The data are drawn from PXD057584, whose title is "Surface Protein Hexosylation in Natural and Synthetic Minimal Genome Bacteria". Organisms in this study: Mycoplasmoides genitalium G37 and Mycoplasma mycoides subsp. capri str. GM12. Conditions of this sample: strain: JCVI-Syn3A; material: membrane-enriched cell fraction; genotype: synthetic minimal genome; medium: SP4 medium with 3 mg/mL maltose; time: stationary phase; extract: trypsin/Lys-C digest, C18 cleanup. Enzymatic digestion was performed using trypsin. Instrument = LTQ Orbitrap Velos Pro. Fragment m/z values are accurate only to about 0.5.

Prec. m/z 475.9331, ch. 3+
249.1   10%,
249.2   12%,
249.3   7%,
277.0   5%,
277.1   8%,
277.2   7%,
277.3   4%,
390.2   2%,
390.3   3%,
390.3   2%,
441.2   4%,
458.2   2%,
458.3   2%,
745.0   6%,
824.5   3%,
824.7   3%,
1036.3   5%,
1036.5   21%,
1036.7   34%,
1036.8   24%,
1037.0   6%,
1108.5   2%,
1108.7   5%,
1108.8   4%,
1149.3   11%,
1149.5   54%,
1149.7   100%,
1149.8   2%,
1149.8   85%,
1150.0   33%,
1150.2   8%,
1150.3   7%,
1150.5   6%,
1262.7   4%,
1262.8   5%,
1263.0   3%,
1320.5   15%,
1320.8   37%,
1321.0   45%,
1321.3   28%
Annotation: none
Plausible peptides: none found